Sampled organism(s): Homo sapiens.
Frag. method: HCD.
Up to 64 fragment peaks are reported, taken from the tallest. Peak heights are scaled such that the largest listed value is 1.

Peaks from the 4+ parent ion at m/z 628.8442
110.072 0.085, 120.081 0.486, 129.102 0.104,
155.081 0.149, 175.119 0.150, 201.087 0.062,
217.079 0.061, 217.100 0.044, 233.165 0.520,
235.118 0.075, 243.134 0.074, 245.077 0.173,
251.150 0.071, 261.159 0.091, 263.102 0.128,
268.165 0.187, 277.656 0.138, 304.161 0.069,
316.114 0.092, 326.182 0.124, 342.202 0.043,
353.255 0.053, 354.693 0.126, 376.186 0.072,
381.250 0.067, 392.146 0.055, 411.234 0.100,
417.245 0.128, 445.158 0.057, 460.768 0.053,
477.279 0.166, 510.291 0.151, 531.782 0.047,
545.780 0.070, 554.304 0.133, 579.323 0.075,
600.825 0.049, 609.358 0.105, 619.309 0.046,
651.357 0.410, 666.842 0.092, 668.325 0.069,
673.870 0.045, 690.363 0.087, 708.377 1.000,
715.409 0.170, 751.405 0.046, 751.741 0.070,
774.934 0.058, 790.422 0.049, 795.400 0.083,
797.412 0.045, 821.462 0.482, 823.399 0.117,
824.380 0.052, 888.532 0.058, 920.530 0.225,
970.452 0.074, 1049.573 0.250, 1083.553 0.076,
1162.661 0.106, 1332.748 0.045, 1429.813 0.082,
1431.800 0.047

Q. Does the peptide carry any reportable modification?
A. The answer is no.

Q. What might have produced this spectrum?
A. IFDEAEKLHPGLLEVLGPHLER (confidence 0.99)

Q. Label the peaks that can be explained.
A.
- imm. H, 110.072
- imm. F, 120.081
- int(PG), 155.081
- y1, 175.119
- int(EA), 201.087
- a2, 233.165
- int(HP), 235.118
- int(LE), 243.134
- int(DE), 245.077
- int(LH), 251.150
- b2, 261.159
- int(FD), 263.102
- int(PGL), 268.165
- y4²⁺, 277.656
- y2, 304.161
- int(DEA), 316.114
- y5²⁺, 326.182
- int(LEV), 342.202
- y6²⁺, 354.693
- b3, 376.186
- int(PGLL), 381.250
- int(FDE), 392.146
- y7²⁺, 411.234
- y3, 417.245
- int(DEAE), 445.158
- y8²⁺, 460.768
- y13³⁺, 477.279
- int(PGLLE), 510.291
- y4, 554.304
- int(PGLLEV), 609.358
- b11²⁺, 619.309
- y5, 651.357
- y6-H2O, 690.363
- y6, 708.377
- y13²⁺, 715.409
- y20³⁺, 751.405
- y20³⁺ isotope, 751.741
- y14-H2O²⁺, 774.934
- y7, 821.462
- y8, 920.530
- y9, 1049.573
- b9, 1083.553
- y10, 1162.661
- y13, 1429.813

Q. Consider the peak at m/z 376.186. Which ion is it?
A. You are looking at b3 at m/z 376.186, which corresponds to the first 3 residues (IFD), charge 1+.

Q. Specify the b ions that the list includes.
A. b2, b3, b9 and b11.